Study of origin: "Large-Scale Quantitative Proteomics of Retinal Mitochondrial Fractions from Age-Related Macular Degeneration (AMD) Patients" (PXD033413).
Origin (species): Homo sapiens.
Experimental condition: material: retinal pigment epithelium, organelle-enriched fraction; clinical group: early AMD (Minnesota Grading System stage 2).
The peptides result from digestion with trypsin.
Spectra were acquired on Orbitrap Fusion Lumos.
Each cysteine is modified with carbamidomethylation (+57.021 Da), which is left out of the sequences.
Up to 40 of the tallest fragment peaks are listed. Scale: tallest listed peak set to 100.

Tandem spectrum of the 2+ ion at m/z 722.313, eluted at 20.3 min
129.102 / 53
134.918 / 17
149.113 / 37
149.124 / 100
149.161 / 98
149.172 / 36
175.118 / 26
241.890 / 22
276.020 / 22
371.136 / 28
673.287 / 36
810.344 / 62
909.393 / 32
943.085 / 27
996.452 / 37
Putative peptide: SCTVSVHCSNHR
Match confidence: fairly confident, 90%
Runners-up: none
Modified residues: only the fixed ones
Molecular formula: C55H90N22O20S2
Monoisotopic mass: 1442.6143 Da
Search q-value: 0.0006
Protein's organism: Homo sapiens
Order not fixed by the main ion series: S1-V4, C8-H11
Fragment assignments: 175.118 -> y1, 673.287 -> y5, 810.344 -> y6, 909.393 -> y7, 996.452 -> y8